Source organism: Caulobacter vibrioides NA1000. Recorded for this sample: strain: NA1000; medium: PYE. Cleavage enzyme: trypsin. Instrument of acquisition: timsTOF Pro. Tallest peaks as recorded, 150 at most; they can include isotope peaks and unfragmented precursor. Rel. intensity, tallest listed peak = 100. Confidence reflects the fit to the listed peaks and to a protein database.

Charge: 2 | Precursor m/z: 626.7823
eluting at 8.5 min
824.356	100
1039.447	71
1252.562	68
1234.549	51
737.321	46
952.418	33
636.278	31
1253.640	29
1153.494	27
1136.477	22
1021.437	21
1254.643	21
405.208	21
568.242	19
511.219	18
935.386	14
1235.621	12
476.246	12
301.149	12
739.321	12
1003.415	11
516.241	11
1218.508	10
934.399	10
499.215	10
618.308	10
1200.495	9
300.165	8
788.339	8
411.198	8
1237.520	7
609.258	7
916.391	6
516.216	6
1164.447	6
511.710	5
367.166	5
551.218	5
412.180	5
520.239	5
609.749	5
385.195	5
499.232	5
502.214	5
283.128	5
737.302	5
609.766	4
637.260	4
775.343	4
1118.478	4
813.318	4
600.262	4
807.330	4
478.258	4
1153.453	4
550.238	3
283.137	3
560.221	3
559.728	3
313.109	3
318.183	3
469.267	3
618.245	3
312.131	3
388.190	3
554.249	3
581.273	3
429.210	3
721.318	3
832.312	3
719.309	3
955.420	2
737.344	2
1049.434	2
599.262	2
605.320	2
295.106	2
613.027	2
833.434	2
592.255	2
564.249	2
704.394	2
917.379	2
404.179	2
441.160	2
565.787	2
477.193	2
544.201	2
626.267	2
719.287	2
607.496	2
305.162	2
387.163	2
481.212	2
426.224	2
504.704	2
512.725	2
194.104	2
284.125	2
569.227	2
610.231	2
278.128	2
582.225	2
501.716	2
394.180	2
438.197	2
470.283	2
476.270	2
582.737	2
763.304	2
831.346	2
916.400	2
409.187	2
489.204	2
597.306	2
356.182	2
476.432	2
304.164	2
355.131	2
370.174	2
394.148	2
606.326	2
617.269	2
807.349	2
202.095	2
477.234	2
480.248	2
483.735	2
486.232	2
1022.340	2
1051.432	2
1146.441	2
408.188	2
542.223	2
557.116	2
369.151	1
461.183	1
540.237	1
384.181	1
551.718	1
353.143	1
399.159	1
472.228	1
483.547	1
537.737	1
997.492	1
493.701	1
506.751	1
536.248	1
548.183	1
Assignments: 304.164 y2, 405.208 y3, 476.246 y4, 636.278 y5, 737.321 y6, 824.356 y7, 952.418 y8, 1039.447 y9, 1153.494 y10, 301.149 b3, 429.210 b4, 516.241 b5, 719.309 y6-H2O, 807.330 y7-NH3, 934.399 y8-H2O, 935.386 y8-NH3, 1021.437 y9-H2O, 511.219 y9-H2O^2, 511.710 y9-NH3^2, 1136.477 y10-NH3, 568.242 y10-H2O^2, 283.137 b3-H2O, 284.125 b3-NH3, 411.198 b4-H2O, 412.180 b4-NH3, 499.215 b5-NH3, 600.262 b6-NH3, 1252.562 precursor, 404.179 int. SQST
Peptide matches:
1. VNSQSTC[+57.0215]ATER | 0.99
Modifications: carbamidomethylation on C7
Formula: C47H81N17O21S
Error: -1.1 ppm
Matched intensity: 56%
Protein match: TadG/vWA-family protein CpaL (cpaL, A0A0H3C404)
Protein positions: 401-411
Taxon: Caulobacter vibrioides
Observed mass: 1251.550 Da